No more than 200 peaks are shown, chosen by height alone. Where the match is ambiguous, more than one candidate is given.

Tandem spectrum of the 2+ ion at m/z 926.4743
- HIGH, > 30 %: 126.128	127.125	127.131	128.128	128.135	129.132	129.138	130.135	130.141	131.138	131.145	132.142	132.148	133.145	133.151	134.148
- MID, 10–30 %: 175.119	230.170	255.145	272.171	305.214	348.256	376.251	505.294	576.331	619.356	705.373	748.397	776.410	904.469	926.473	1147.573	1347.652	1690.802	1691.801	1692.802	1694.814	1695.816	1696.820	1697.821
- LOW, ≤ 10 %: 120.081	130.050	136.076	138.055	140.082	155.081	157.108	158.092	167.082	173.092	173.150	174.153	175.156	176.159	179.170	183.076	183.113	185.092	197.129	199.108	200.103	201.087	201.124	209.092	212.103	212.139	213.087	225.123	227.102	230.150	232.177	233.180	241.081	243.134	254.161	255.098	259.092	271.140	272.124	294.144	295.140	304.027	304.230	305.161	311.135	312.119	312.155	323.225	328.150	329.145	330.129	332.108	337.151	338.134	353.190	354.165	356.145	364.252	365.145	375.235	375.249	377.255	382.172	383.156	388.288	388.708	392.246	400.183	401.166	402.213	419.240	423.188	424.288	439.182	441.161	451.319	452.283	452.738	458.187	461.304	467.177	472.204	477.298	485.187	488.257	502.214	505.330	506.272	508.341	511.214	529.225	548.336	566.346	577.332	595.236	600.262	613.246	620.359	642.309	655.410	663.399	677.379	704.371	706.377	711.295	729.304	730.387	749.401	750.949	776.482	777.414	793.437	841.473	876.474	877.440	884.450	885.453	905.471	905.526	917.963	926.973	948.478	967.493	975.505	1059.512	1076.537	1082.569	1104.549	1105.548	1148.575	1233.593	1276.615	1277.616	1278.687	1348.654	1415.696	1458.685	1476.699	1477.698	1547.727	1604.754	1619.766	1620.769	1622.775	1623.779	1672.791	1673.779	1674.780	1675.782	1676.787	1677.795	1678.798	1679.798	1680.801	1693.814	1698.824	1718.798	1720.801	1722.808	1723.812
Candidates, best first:
* [TMTpro]-AEAEAQAEELSFPR (prob. 99%)
Modifications: a TMTpro tag on the N-terminus
Chemical formula: C74[13C]7H127N19[15N]2O28
Calculated monoisotopic mass: 1850.9335 Da
Precursor error: +0.3 ppm
Share of listed intensity explained: 81%
Protein match: Pyruvate carboxylase, mitochondrial (Pc, P52873)
Organism: Rattus norvegicus
Measured neutral mass: 1850.934 Da
Assigned peaks: 120.08 -> imm(F) | 126.13 -> reporter ion | 127.13 -> reporter ion | 127.13 -> reporter ion | 128.13 -> reporter ion | 128.14 -> reporter ion | 129.13 -> reporter ion | 129.14 -> reporter ion | 130.14 -> reporter ion | 130.14 -> reporter ion | 131.14 -> reporter ion | 131.15 -> reporter ion | 132.14 -> reporter ion | 132.15 -> reporter ion | 133.15 -> reporter ion | 133.15 -> reporter ion | 134.15 -> reporter ion | 157.11 -> y1-H2O | 158.09 -> y1-NH3 | 173.09 -> EA-CO internal | 175.12 -> y1 | 183.08 -> EA-H2O internal | 183.11 -> LS-H2O internal | 200.10 -> AQ internal | 201.09 -> EA internal | 201.12 -> LS internal | 225.12 -> EL-H2O internal | 241.08 -> EE-H2O internal | 243.13 -> EL internal | 254.16 -> y2-H2O | 255.15 -> y2-NH3 | 259.09 -> EE internal | 271.14 -> AQA internal | 272.12 -> AEA internal | 272.17 -> y2 | 305.21 -> cleaved tag | 311.14 -> EAQ-H2O internal | 312.12 -> EAE-H2O internal | 329.15 -> EAQ internal | 330.13 -> EAE internal | 348.26 -> a1 | 376.25 -> b1 | 377.26 -> b1+i | 400.18 -> AEAQ internal | 401.17 -> EAEA internal | 402.21 -> y3-NH3 | 419.24 -> y3 | 458.19 -> QAEE internal | 477.30 -> a2 | 488.26 -> y4-H2O | 505.29 -> b2 | 506.27 -> y4 | 548.34 -> a3 | 576.33 -> b3 | 577.33 -> b3+i | 619.36 -> y5 | 620.36 -> y5+i | 677.38 -> a4 | 705.37 -> b4 | 706.38 -> b4+i | 730.39 -> y6-H2O | 748.40 -> y6 | 749.40 -> y6+i | 776.41 -> b5 | 777.41 -> b5+i | 876.47 -> a6 | 877.44 -> y7 | 904.47 -> b6 | 905.47 -> b6+i | 917.96 -> precursor-NH3^2 | 926.47 -> precursor^2 | 926.97 -> precursor^2+i | 948.48 -> y8 | 975.51 -> b7 | 1059.51 -> y9-NH3 | 1076.54 -> y9 | 1104.55 -> b8 | 1105.55 -> b8+i | 1147.57 -> y10 | 1148.58 -> y10+i | 1233.59 -> b9 | 1276.62 -> y11 | 1277.62 -> y11+i | 1347.65 -> y12 | 1348.65 -> y12+i | 1415.70 -> b11-H2O | 1458.69 -> y13-H2O | 1476.70 -> y13 | 1477.70 -> y13+i

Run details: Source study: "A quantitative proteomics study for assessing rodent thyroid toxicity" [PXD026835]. The sample derives from Rattus norvegicus. Conditions of this sample: strain: Wistar (RjHan:WI), male; material: liver; fraction: 2. Protease used: trypsin. Instrument: Q Exactive HF, HCD.